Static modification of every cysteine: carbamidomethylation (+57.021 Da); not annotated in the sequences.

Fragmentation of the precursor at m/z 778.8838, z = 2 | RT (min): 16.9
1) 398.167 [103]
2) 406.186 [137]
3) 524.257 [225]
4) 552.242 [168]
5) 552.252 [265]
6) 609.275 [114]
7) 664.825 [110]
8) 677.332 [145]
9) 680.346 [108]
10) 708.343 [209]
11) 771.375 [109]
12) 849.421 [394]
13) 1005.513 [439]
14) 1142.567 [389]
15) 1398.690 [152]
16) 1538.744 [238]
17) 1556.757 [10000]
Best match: TGAGQHGVATATVCAR
Confidence: probable
Modifications: only the fixed ones
Formula: C62H105N23O22S
Precursor error: +0.3 ppm
Intensity explained: 95%
Bonds covered: 7 of 15
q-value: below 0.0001
Protein match: Tryptophan synthase beta chain (trpB, P12290)
Position in protein: 122-137
Termini: one end was not made by the enzyme
Stretches of unproven order: T1-G2, A3-Q5, A9-T10, A11-V13, C14-R16
Matched peaks: 1556.757 = prec; 1005.513 = y10; 849.421 = y8; 1142.567 = y11; 552.252 = b6; 524.257 = a6; 708.343 = b8; 1398.690 = y14; 677.332 = y6; 406.186 = y3; 609.275 = b7; 680.346 = a8; 398.167 = b5-NH3

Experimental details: The specimen is from Caulobacter vibrioides NA1000. The protein sample was treated with trypsin for digestion. Recorded on timsTOF Pro.